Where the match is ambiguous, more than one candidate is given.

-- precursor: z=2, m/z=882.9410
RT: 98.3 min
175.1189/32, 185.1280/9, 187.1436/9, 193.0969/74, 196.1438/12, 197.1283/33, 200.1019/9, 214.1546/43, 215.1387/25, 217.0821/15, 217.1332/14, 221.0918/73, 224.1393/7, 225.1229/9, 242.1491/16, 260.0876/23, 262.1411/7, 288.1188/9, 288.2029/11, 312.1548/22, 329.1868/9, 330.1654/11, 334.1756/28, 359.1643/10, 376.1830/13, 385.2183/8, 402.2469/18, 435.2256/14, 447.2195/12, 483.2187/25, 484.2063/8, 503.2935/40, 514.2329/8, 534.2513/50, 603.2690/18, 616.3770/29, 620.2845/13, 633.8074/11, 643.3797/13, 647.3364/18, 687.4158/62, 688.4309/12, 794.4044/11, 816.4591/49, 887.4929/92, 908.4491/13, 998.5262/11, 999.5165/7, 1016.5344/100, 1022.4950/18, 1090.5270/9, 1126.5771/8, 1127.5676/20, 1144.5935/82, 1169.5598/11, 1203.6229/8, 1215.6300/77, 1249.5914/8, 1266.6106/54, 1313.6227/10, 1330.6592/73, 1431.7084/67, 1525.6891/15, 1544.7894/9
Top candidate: GYLTDAQEAEALTNLR
How sure: almost certain, 99%
Not ruled out: none
PTMs: none | Molecular formula: C75H121N21O28 | Calculated monoisotopic mass: 1763.8690 Da | Error: -0.9 ppm | Intensity explained: 70% | Cleavages seen: 14 of 15 | Neutral mass: 1763.867 Da | Residues the ladder does not order: G1-Y2
Fragment annotation: y1 = 175.12, internal AL = 185.13, internal LT-28 = 187.14, a2 = 193.10, internal LT-18 = 197.13, internal AQ = 200.10, internal LT = 215.14, internal TD = 217.08, b2 = 221.09, internal TDA = 288.12, y2 = 288.20, internal LTD-18 = 312.15, internal LTD = 330.17, b3 = 334.18, y3-17 = 385.22, y3 = 402.25, b4 = 435.23, y4 = 503.29, y5 = 616.38, y6 = 687.42, y7 = 816.46, y8 = 887.49, y9-18 = 998.53, y9-17 = 999.52, y9 = 1016.53, y10-18 = 1126.58, y10-17 = 1127.57, y10 = 1144.59, y11 = 1215.63, y12-17 = 1313.62, y12 = 1330.66, y13 = 1431.71, y14 = 1544.79
Likely also present: QLSGDPFNNFISANDK (2+, m/z 883.92): b2 = 242.15, y2 = 262.14, y3 = 376.18, y4 = 447.22, y5 = 534.25, y6 = 647.34, y7 = 794.40, y8 = 908.45, y9 = 1022.50, y10 = 1169.56, y11 = 1266.61, y14 = 1525.69

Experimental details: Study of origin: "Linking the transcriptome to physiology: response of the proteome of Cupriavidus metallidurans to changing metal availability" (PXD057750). The specimen is from Cupriavidus metallidurans CH34. Cupriavidus metallidurans CH34 and its plasmid-free derivative AE104 were challenged with a toxic metal mix or starved of metals with EDTA and compared with untreated controls. Label-free bottom-up proteomics measured the proteome changes after 3 hours (1.5 cell duplications), in soluble and membrane fractions. Peptides were generated by digestion with trypsin. Measured on Orbitrap Exploris 480 (HCD).